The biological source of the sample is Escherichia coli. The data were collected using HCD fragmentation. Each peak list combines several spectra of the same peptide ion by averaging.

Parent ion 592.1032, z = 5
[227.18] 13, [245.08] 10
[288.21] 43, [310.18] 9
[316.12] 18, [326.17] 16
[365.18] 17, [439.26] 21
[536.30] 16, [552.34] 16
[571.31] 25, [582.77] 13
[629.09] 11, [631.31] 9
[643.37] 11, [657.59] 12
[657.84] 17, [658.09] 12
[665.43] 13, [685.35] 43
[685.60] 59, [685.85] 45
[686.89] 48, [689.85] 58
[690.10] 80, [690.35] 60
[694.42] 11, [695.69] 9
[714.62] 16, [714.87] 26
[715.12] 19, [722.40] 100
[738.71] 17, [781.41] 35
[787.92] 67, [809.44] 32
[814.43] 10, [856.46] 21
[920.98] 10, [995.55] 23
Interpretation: TVEDAVKEMLEHMASTLAQGERIEIR
Certainty: 90%
Not ruled out: none close
Formula: C124H210N36O43S2 | Monoisotopic mass: 2955.4794 Da | Matched intensity: 39% | Cleavages seen: 11 of 25 | Protein: Integration host factor subunit beta (ihfB, P0A6Y1) | Organism: Escherichia coli | Stretches of unproven order: T1-A5, E8-L10, T16-L17, A18-E24, I25-R26
Matched peaks: 722.40 y13 2+; 787.92 y14 2+; 686.89 y12 2+; 288.21 y2; 781.41 y20 3+; 571.31 y15 3+; 856.46 y15 2+; 316.12 int. EDA; 738.71 y19 3+; 536.30 y9 2+; 643.37 y11 2+; 920.98 y16 2+; 814.43 y21 3+